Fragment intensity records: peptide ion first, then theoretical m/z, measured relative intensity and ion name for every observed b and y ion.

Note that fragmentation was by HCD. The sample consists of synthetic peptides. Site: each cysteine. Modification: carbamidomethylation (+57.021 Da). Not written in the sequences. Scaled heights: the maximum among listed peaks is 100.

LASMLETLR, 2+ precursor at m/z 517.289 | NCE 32
#1 175.12 <7%> (y1)
#2 185.13 <32%> (b2)
#3 272.16 <14%> (b3)
#4 288.20 <2%> (y2)
#5 316.19 <2%> (y5++)
#6 381.71 <1%> (y6++)
#7 389.25 <11%> (y3)
#8 403.20 <2%> (b4)
#9 518.29 <30%> (y4)
#10 631.38 <50%> (y5)
#11 762.42 <19%> (y6)
#12 849.45 <100%> (y7)
#13 920.49 <31%> (y8)

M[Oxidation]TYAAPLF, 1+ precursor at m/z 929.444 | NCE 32
#1 249.09 <93%> (b2)
#2 279.17 <13%> (y2)
#3 376.22 <100%> (y3)
#4 412.15 <63%> (b3)
#5 447.26 <28%> (y4)
#6 483.19 <79%> (b4)
#7 554.23 <16%> (b5)

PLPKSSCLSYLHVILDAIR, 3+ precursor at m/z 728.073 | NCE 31
#1 175.12 <14%> (y1)
#2 211.14 <45%> (b2)
#3 359.24 <34%> (y3)
#4 468.78 <28%> (y8++)
#5 474.27 <12%> (y4)
#6 525.33 <6%> (y9++)
#7 567.29 <2%> (b10++)
#8 587.35 <14%> (y5)
#9 606.86 <2%> (y10++)
#10 623.83 <2%> (b11++)
#11 650.37 <5%> (y11++)
#12 692.36 <17%> (b12++)
#13 700.44 <81%> (y6)
#14 706.92 <2%> (y12++)
#15 741.89 <8%> (b13++)
#16 786.93 <3%> (y13++)
#17 798.43 <2%> (b14++)
#18 799.50 <58%> (y7)
#19 830.45 <12%> (y14++)
#20 873.96 <66%> (y15++)
#21 912.49 <2%> (b16++)
#22 936.56 <44%> (y8)
#23 938.01 <19%> (y16++)
#24 970.50 <3%> (b9)
#25 986.54 <100%> (y17++)
#26 1049.65 <9%> (y9)
#27 1133.57 <5%> (b10)
#28 1212.71 <6%> (y10)
#29 1299.74 <8%> (y11)

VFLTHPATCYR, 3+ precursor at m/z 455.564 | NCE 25
#1 175.12 <2%> (y1)
#2 247.14 <15%> (b2)
#3 384.18 <13%> (y6++)
#4 452.71 <39%> (y7++)
#5 503.23 <18%> (y8++)
#6 559.77 <84%> (y9++)
#7 599.26 <4%> (y4)
#8 633.31 <100%> (y10++)
#9 670.30 <6%> (y5)
#10 767.35 <84%> (y6)
#11 904.41 <4%> (y7)
#12 1005.46 <3%> (y8)

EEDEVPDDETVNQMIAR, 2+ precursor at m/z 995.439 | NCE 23
#1 175.12 <2%> (y1)
#2 246.16 <5%> (y2)
#3 259.09 <2%> (b2)
#4 359.24 <3%> (y3)
#5 374.12 <3%> (b3)
#6 490.28 <3%> (y4)
#7 503.16 <21%> (b4)
#8 602.23 <54%> (b5)
#9 618.34 <2%> (y5)
#10 694.83 <25%> (y12++)
#11 732.38 <9%> (y6)
#12 744.36 <7%> (y13++)
#13 831.45 <2%> (y7)
#14 866.40 <1%> (y15++)
#15 932.50 <4%> (y8)
#16 1058.38 <2%> (b9)
#17 1061.54 <2%> (y9)
#18 1159.43 <1%> (b10)
#19 1176.57 <2%> (y10)
#20 1258.50 <2%> (b11)
#21 1291.59 <2%> (y11)
#22 1388.65 <100%> (y12)
#23 1487.72 <2%> (y13)

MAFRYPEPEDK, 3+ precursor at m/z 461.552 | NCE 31
#1 147.11 <28%> (y1)
#2 203.08 <13%> (b2)
#3 244.62 <7%> (y4++)
#4 262.14 <66%> (y2)
#5 335.16 <1%> (b5++)
#6 357.67 <1%> (y6++)
#7 383.69 <2%> (b6++)
#8 391.18 <8%> (y3)
#9 488.24 <85%> (y4)
#10 506.25 <9%> (b4)
#11 517.25 <6%> (y8++)
#12 590.79 <61%> (y9++)
#13 626.30 <100%> (y10++)
#14 669.32 <12%> (b5)
#15 714.33 <10%> (y6)
#16 766.37 <4%> (b6)
#17 877.39 <6%> (y7)
#18 895.41 <7%> (b7)
#19 992.47 <1%> (b8)
#20 1033.49 <3%> (y8)

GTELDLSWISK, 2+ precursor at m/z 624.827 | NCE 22
#1 147.11 <15%> (y1)
#2 159.08 <31%> (b2)
#3 234.14 <71%> (y2)
#4 288.12 <45%> (b3)
#5 347.23 <51%> (y3)
#6 401.20 <26%> (b4)
#7 516.23 <20%> (b5)
#8 533.31 <55%> (y4)
#9 545.79 <30%> (y9++)
#10 596.32 <11%> (y10++)
#11 620.34 <60%> (y5)
#12 629.31 <18%> (b6)
#13 716.35 <30%> (b7)
#14 733.42 <51%> (y6)
#15 848.45 <100%> (y7)
#16 902.43 <17%> (b8)
#17 961.54 <75%> (y8)
#18 1015.51 <24%> (b9)
#19 1090.58 <43%> (y9)
#20 1102.54 <8%> (b10)

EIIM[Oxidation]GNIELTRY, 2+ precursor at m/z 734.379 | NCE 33
#1 182.08 <2%> (y1)
#2 243.13 <39%> (b2)
#3 356.22 <9%> (b3)
#4 439.23 <18%> (y3)
#5 503.25 <3%> (b4)
#6 552.31 <26%> (y4)
#7 556.77 <7%> (y9++)
#8 560.27 <1%> (b5)
#9 613.32 <7%> (y10++)
#10 674.32 <3%> (b6)
#11 681.36 <45%> (y5)
#12 794.44 <26%> (y6)
#13 908.48 <16%> (y7)
#14 965.51 <100%> (y8)
#15 1112.54 <33%> (y9)
#16 1225.62 <9%> (y10)

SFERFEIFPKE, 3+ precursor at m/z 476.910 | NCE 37
#1 148.06 <9%> (y1)
#2 187.11 <1%> (y3++)
#3 235.11 <12%> (b2)
#4 260.63 <2%> (b4++)
#5 276.16 <51%> (y2)
#6 373.21 <100%> (y3)
#7 520.28 <31%> (y4)
#8 533.29 <5%> (y8++)
#9 597.81 <8%> (y9++)
#10 633.36 <3%> (y5)
#11 667.32 <7%> (b5)
#12 671.35 <2%> (y10++)
#13 762.40 <1%> (y6)
#14 796.36 <61%> (b6)
#15 909.45 <13%> (b7)

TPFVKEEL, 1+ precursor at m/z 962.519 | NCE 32
#1 199.11 <18%> (b2)
#2 346.18 <100%> (b3)
#3 445.24 <50%> (b4)
#4 518.28 <57%> (y4)
#5 573.34 <21%> (b5)
#6 617.35 <17%> (y5)
#7 702.38 <39%> (b6)
#8 764.42 <6%> (y6)
#9 831.42 <27%> (b7)
#10 861.47 <6%> (y7)

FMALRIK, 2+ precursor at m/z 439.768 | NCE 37
#1 147.11 <8%> (y1)
#2 260.20 <4%> (y2)
#3 279.12 <6%> (b2)
#4 350.15 <1%> (b3)
#5 366.23 <1%> (y6++)
#6 416.30 <6%> (y3)
#7 529.38 <17%> (y4)
#8 600.42 <100%> (y5)
#9 619.34 <3%> (b5)
#10 731.46 <46%> (y6)

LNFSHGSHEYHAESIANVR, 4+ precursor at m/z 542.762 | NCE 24
#1 228.13 <21%> (b2)
#2 388.23 <6%> (y3)
#3 459.27 <17%> (y4)
#4 460.87 <2%> (b12+++)
#5 498.76 <2%> (y9++)
#6 503.89 <11%> (b13+++)
#7 523.92 <2%> (y14+++)
#8 532.90 <8%> (b14+++)
#9 569.60 <11%> (y15+++)
#10 572.35 <4%> (y5)
#11 580.30 <6%> (y10++)
#12 598.62 <23%> (y16+++)
#13 599.29 <11%> (b5)
#14 644.82 <2%> (y11++)
#15 647.64 <100%> (y17+++)
#16 655.29 <8%> (b11++)
#17 659.38 <15%> (y6)
#18 685.65 <83%> (y18+++)
#19 755.33 <4%> (b13++)
#20 785.37 <6%> (y14++)
#21 788.43 <6%> (y7)
#22 798.84 <6%> (b14++)
#23 859.46 <4%> (y8)